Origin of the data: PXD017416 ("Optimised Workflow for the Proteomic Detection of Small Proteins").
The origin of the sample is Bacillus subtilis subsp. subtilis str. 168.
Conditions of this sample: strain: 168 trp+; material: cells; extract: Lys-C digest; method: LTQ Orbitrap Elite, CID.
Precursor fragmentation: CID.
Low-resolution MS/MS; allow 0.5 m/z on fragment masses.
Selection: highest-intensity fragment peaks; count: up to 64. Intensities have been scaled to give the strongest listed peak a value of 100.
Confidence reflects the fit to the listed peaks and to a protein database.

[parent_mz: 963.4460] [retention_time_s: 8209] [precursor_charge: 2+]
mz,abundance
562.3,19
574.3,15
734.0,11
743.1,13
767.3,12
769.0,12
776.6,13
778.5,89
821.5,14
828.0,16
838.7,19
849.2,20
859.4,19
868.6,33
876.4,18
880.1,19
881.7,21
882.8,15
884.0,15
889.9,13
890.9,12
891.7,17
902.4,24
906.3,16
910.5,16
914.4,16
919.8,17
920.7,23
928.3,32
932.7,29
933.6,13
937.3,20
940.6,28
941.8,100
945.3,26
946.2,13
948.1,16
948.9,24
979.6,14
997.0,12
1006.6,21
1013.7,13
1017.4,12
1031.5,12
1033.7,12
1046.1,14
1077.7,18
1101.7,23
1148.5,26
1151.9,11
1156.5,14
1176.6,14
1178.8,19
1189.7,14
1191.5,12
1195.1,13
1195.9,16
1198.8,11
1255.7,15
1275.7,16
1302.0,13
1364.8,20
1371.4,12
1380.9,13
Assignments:
- 574.3: y5
- 778.5: y7 +GF
- 891.7: y8 +I
- 1006.6: y9 +D
- 1077.7: y10 +A
- 1178.8: y11 +T
- 1364.8: y13 +AD
- 868.6: y17^2+
- 562.3: b5
- 1148.5: b11
- 1275.7: y12-18
- 821.5: a8
Match: (carb)-FADNAADTADIGFDAQLK, probability 35%